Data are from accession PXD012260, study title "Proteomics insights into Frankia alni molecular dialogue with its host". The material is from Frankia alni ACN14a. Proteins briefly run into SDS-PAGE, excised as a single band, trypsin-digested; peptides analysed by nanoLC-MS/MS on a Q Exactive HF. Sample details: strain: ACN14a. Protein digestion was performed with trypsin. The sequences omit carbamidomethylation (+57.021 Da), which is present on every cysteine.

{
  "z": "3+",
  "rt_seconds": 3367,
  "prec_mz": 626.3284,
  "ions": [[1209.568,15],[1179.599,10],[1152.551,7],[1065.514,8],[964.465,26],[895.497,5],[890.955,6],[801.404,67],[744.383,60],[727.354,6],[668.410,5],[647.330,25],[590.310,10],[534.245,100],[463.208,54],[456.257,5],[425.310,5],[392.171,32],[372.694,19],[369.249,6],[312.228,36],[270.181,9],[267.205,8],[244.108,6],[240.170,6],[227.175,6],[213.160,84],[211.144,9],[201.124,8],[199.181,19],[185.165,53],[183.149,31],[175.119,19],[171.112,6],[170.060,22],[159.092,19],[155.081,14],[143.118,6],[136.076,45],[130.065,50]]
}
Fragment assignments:
- y5, 534.245
- b2, 213.160
- y8, 801.404
- y7, 744.383
- y4, 463.208
- a2, 185.165
- imm. Y, 136.076
- b3, 312.228
- y3, 392.171
- int(PI-CO), 183.149
- y9, 964.465
- y6, 647.330
- y1, 175.119
- imm. W, 159.092
- y7 2+, 372.694
- y12, 1209.568
- int(GP), 155.081
- int(PI), 211.144
- int(VLG), 270.181
- y10, 1065.514
- y11, 1152.551
- y7-NH3, 727.354
- int(LG), 171.112
- int(LG-CO), 143.118
- int(GW), 244.108
- b4, 425.310
- b6, 668.410
- b9-H2O, 895.497
Best hit: VLVLGWGSTYGPIAAGCR, probability 0.99
Modified residues: only the fixed ones
Elemental formula: C85H133N23O23S
Calculated mass: 1875.9665 Da
Explained intensity: 83%
Cleavages seen: 14 of 17
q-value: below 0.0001
Species: Frankia alni
Stretches of unproven order: V1-L2, G5-W6, G16-C17